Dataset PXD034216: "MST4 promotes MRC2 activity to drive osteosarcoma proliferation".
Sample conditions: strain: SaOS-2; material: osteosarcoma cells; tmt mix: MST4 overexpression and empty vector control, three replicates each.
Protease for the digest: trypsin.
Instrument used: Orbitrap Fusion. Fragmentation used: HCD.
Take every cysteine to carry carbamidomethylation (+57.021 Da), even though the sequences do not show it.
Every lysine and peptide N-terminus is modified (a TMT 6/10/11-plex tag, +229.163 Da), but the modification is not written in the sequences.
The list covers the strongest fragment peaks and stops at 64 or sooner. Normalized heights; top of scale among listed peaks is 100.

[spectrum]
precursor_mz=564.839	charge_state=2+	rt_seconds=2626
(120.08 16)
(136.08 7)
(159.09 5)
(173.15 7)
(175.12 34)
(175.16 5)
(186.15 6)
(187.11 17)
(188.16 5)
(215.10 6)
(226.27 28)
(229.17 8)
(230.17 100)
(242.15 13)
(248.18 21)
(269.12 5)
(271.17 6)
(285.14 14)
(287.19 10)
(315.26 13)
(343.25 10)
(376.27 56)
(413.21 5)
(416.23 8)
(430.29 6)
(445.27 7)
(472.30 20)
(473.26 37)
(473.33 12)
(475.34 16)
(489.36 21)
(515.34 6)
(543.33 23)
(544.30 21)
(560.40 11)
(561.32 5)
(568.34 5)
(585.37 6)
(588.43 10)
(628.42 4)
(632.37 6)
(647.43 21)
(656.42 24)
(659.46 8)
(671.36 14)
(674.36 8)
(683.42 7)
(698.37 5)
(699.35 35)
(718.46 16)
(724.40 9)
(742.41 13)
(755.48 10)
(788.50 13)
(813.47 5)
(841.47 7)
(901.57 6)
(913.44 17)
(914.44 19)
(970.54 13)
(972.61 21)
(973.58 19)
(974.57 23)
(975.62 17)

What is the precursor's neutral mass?
With 1.00728 as the proton mass, (m/z − 1.00728) × 2 = 1127.663 Da.

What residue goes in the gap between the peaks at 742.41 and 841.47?
A residue mass of 99.07, that of valine (V), matches the observed gap of 99.06.

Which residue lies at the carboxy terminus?
Residue: arginine (R).

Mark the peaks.
immonium W 159.09
y1 175.12
cleaved tag 230.17
y2-NH3 271.17
b1 287.19
a2 445.27
b3 544.30
y5-NH3 568.34
y5 585.37
b5-H2O 724.40
b5 742.41
b6 841.47

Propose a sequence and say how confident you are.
{"GWAPTVLR": "firm, 98%"}

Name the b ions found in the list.
b1, b3, b5 and b6.

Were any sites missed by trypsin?
No missed cleavages.

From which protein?
Mitochondrial glutathione transporter SLC25A40 (SLC25A40, Q8TBP6), residues 198 to 205.